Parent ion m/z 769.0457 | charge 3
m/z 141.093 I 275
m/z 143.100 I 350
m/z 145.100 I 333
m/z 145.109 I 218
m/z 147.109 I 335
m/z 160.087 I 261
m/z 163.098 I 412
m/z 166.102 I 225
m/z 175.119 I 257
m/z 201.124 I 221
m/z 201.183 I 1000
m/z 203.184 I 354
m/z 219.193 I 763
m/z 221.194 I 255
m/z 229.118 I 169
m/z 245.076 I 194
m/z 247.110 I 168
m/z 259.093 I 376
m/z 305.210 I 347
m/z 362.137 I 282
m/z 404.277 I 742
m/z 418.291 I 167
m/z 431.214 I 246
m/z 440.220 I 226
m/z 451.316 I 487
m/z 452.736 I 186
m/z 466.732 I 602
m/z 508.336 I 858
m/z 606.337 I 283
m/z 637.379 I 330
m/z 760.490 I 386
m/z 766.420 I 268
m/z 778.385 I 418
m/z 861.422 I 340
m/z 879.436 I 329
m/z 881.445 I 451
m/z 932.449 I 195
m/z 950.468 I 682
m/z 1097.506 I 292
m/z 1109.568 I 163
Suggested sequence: [iTRAQ8plex]-VSDGDTAM[Oxidation]VDIDEEGK[iTRAQ8plex]
Certainty: 0.99
Monoisotopic mass: 2304.1252 Da
Bonds covered: 11 of 15
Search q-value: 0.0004
From protein: ATP-dependent Clp protease ATPase subunit (MAE_59550, B0JJ69)
Measured neutral mass: 2304.115 Da
Order not fixed by the main ion series: S2-D3, G4-D5, V9-I11
Labelled peaks:
| m/z | ion |
|---|---|
| 201.12 | int. DI-CO |
| 229.12 | int. DI |
| 245.08 | int. DE |
| 247.11 | int. M[Oxidation]V |
| 259.09 | int. EE |
| 305.21 | whole tag |
| 362.14 | int. M[Oxidation]VD |
| 404.28 | b1 |
| 451.32 | y1 |
| 508.34 | y2 |
| 606.34 | b3 |
| 637.38 | y3 |
| 766.42 | y4 |
| 778.39 | b5 |
| 861.42 | b6-H2O |
| 879.44 | b6 |
| 881.45 | y5 |
| 932.45 | b7-H2O |
| 950.47 | b7 |
| 1097.51 | b8 |

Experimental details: The analysed material came from Microcystis aeruginosa. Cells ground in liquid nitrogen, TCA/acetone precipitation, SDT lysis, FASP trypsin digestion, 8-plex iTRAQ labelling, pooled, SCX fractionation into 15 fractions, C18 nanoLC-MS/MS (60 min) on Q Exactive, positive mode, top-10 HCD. Sample conditions: strain: FACHB-905; material: cells; medium: BG-11 with varied phosphorus; time: 7 days; mixed conditions: phosphorus 5.4 mg/L (2 replicates), 0.054 mg/L (3 replicates), 0 mg/L (3 replicates); fraction: SCX fraction 5. Digested with trypsin. The spectra come from Q Exactive HF, and fragmentation was by HCD.